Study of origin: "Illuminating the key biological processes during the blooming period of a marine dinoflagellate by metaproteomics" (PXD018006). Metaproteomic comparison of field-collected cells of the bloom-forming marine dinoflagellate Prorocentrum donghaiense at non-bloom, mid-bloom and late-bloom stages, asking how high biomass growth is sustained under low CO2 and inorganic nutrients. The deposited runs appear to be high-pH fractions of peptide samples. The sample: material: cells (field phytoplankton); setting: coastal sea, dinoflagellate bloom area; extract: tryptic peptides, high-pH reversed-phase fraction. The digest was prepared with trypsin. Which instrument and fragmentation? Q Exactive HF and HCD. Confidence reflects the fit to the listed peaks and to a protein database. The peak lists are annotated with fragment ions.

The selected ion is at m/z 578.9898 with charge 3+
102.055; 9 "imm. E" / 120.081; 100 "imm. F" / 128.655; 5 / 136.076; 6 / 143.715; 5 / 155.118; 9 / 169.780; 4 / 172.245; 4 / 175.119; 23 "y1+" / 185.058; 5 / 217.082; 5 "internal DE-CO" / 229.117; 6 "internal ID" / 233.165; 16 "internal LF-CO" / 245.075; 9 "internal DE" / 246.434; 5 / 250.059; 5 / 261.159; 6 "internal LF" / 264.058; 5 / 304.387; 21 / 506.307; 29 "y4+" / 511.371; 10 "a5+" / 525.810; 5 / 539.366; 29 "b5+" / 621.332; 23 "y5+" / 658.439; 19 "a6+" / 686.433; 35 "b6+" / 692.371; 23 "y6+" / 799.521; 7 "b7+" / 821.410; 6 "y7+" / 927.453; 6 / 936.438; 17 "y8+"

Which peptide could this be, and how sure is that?
RGLVLFIDEADAFLR - secure, 99%